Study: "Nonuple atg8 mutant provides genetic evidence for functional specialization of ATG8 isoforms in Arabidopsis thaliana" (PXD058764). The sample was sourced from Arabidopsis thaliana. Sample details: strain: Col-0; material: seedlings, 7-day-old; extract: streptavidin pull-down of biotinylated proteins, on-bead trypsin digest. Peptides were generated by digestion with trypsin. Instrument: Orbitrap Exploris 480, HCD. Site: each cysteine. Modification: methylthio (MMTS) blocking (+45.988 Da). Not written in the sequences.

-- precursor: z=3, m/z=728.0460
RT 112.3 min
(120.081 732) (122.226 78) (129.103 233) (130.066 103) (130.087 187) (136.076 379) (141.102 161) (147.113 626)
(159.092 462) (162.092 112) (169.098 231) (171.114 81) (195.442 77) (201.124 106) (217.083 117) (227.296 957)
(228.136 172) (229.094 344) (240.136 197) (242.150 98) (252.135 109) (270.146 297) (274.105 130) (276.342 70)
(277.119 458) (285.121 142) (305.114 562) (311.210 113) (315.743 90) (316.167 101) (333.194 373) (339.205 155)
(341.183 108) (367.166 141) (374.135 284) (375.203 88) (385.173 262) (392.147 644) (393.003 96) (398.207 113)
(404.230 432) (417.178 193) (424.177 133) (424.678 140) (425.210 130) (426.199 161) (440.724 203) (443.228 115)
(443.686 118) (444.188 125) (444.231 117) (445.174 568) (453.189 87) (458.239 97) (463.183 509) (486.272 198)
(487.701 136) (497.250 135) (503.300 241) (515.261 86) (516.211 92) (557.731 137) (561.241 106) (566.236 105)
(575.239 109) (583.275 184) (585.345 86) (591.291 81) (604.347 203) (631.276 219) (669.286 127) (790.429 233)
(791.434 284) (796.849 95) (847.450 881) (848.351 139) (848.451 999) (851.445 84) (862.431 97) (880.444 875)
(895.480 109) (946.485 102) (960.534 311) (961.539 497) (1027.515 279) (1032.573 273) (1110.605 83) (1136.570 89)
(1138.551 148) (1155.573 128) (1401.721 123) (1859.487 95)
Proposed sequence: GGNLTPAAVFVQFPSLSAYDK
Reliability: fairly high, 90%
Modified residues: none | Mass error: +2.5 ppm | Explained intensity: 30% | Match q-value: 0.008 | Precursor neutral mass: 2181.116 Da
Peak labels: 147.11 y1 | 425.21 y3 | 583.28 y5 | 880.44 y8 | 440.72 y8 2+ | 1027.52 y9 | 1155.57 y10 | 1401.72 y12 | 229.09 b3 | 443.23 b5 | 129.10 y1-H2O | 130.09 y1-NH3 | 862.43 y8-H2O | 1138.55 y10-NH3 | 426.20 b5-NH3 | 240.14 PAA internal | 242.15 AAV internal | 252.14 TPA-H2O internal | 270.15 TPA internal | 339.21 PAAV internal | 341.18 TPAA internal | 375.20 FVQ internal | 486.27 PAAVF internal | 585.35 PAAVFV internal | 120.08 imm(F) | 136.08 imm(Y)